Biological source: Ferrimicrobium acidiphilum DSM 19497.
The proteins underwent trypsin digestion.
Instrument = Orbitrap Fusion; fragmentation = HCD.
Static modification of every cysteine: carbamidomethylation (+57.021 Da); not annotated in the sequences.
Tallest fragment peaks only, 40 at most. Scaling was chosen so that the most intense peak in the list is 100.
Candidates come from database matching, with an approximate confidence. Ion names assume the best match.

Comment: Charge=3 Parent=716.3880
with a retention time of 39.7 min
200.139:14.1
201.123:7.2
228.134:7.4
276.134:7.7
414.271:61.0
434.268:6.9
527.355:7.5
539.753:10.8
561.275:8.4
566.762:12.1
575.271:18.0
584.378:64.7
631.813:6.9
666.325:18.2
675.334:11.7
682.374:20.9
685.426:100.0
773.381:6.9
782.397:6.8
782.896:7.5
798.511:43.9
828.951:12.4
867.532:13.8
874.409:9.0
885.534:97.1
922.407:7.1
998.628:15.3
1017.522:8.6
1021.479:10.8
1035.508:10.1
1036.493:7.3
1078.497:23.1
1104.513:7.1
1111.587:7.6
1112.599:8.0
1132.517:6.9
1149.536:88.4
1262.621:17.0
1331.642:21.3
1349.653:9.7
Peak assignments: 414.271 (y4) | 527.355 (y5 +L) | 584.378 (y6 +G) | 685.426 (y7 +T) | 798.511 (y8 +L) | 998.628 (y10 +LS) | 228.134 (b2 +NL) | 874.409 (b8) | 1021.479 (b9 +F) | 1078.497 (b10 +G) | 539.753 (b10(2+)) | 1149.536 (b11 +A) | 575.271 (b11(2+)) | 1262.621 (b12 +L) | 631.813 (b12(2+)) | 1349.653 (b13 +S) | 675.334 (b13(2+)) | 782.397 (b15(2+) +LT) | 867.532 (y9-H2O) | 434.268 (y9-H2O(2+)) | 1132.517 (b11-NH3) | 566.762 (b11-NH3(2+)) | 1331.642 (b13-H2O) | 666.325 (b13-H2O(2+)) | 200.139 (a2) | 201.123 (int(LS)) | 276.134 (int(FGA)) | 782.896 (b15(2+) iso1)
First choice: NLSYHGTTFGALSLTGLPGIK (confidence 0.99)
Modified residues: none; Calculated monoisotopic mass: 2146.1423 Da; Precursor error: -0.0 ppm; Share of listed intensity explained: 76%; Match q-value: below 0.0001; Protein match: L-lysine--8-amino-7-oxononanoate transaminase (bioK1, A0A0D8FYE0); Protein positions: 145-165; Neutral mass: 2146.142 Da